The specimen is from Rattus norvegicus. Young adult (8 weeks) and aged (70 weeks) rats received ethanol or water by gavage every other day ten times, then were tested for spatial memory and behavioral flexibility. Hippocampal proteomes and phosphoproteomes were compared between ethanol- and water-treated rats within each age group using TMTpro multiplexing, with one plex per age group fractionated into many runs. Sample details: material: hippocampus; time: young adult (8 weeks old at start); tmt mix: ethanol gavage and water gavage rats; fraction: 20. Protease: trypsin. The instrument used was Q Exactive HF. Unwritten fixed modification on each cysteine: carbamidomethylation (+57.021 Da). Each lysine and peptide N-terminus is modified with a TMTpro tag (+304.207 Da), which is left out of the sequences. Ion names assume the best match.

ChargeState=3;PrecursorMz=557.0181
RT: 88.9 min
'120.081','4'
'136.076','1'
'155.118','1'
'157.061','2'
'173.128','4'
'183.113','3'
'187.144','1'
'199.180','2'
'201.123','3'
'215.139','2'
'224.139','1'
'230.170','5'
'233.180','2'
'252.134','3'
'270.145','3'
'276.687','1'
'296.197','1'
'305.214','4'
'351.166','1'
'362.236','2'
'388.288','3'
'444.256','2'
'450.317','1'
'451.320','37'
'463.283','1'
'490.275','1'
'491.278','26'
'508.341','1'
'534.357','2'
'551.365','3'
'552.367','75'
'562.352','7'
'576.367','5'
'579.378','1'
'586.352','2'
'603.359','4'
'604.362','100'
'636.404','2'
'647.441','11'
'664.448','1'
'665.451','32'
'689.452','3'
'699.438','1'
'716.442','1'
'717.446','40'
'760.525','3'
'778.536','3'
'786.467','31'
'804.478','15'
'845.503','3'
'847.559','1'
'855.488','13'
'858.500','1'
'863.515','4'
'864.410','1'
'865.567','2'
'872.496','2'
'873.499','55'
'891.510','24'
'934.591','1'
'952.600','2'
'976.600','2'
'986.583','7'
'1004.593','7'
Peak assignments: {"451.32": "y(1) +K", "552.37": "y(2) +T", "276.69": "y(2)²⁺", "665.45": "y(3) +L", "778.54": "y(4) +L", "865.57": "y(5) +S", "952.60": "y(6) +S", "362.24": "b(1) +G", "491.28": "b(2) +E", "604.36": "b(3) +L", "717.45": "b(4) +L", "804.48": "b(5) +S", "891.51": "b(6) +S", "1004.59": "b(7) +L", "534.36": "y(2)-H2O", "647.44": "y(3)-H2O", "760.53": "y(4)-H2O", "847.56": "y(5)-H2O", "934.59": "y(6)-H2O", "586.35": "b(3)-H2O", "699.44": "b(4)-H2O", "786.47": "b(5)-H2O", "873.50": "b(6)-H2O", "986.58": "b(7)-H2O", "463.28": "a(2)", "576.37": "a(3)", "689.45": "a(4)", "863.52": "a(6)", "976.60": "a(7)", "173.13": "int. LS-CO", "183.11": "int. LS-H2O", "187.14": "int. LT-CO", "201.12": "int. LS", "215.14": "int. LT", "305.21": "whole tag"}
Peptide matches:
#1 GELLSSLLTK: confident
Modified residues: only the fixed ones
Molecular formula: C63[13C]14H135N13[15N]4O22
Calculated monoisotopic mass: 1668.0319 Da
Explained intensity: 87%
Cleavages seen: 9 of 9
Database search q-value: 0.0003
Organism: Rattus norvegicus